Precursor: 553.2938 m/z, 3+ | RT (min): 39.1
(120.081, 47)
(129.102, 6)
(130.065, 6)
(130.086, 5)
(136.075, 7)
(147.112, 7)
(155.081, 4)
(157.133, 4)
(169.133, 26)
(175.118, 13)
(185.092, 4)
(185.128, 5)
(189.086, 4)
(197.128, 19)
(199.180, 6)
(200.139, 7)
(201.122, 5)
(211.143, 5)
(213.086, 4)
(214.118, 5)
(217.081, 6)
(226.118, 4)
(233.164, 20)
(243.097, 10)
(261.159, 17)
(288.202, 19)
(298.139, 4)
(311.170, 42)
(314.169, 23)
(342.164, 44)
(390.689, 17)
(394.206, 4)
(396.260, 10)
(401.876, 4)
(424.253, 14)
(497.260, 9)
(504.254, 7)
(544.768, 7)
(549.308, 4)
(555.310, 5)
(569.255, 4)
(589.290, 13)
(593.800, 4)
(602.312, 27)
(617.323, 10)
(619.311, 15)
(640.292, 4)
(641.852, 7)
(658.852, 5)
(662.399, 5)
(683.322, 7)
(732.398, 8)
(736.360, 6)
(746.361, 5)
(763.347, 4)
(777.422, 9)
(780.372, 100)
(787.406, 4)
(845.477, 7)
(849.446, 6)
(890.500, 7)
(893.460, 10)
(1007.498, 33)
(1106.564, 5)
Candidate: [Formyl]-VDVIPVNLPGEHGQR
Confidence: good
Intensity explained: 57%
Residues the ladder does not order: V1-D2, G10-E11, H12-Q14
Labelled peaks:
155.081  internal PG
169.133  internal PV-28
175.118  y1
197.128  internal PV
211.143  internal IP
214.118  internal VN
243.097  b2
311.170  internal PVN
314.169  a3
342.164  b3
390.689  y7^2
424.253  internal IPVN
497.260  y4
504.254  y9^2
593.800  y11-17^2
602.312  y11^2
658.852  y12^2
683.322  y6
763.347  y7-17
780.372  y7
893.460  y8
1007.498  y9
1106.564  y10

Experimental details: Organism of origin: Canis lupus lupus. Recorded for this sample: material: periodontal ligament stem cells. The proteins underwent trypsin digestion. The peptides were measured on Q Exactive.